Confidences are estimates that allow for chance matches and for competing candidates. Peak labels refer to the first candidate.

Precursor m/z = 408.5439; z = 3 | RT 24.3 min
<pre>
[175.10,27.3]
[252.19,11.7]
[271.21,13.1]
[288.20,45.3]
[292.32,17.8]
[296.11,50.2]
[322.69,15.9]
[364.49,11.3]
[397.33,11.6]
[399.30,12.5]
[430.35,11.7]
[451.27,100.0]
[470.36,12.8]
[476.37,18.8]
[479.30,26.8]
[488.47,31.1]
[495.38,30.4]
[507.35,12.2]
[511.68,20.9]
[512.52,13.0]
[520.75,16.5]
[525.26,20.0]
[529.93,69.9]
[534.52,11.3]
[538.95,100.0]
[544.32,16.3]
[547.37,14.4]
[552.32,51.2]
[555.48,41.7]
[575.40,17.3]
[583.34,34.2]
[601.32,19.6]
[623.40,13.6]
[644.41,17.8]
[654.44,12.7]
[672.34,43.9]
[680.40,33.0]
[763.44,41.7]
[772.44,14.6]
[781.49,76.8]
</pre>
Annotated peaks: 175.10 is y1; 288.20 is y2; 451.27 is y3; 552.32 is y4; 623.40 is y5; 680.40 is y6; 781.49 is y7; 488.47 is y8++; 538.95 is y9++; 544.32 is b4; 601.32 is b5; 672.34 is b6; 525.26 is b9++; 271.21 is y2-NH3; 479.30 is y8-H2O++; 292.32 is b5-H2O++
Leading candidate: FTH[Carbamidomethyl]TGATYLR
How sure: 80%
Other candidates: [Carbamidomethyl]-FTHTGATYLR, probability 10%
Observed mass: 1222.610 Da

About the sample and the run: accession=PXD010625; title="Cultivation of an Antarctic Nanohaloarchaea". The sample: run type: fraction series; organism: Candidatus Nanohaloarchaeum antarcticus with Halorubrum lacusprofundi (enrichment co-culture); material: cells (whole cell protein extract); extract: SDS-PAGE gel slice, in-gel trypsin digest; fraction: gel slice 175-315 kDa. Proteins were digested with trypsin. Measured on Orbitrap Fusion Lumos. Fragment m/z values are accurate only to about 0.5.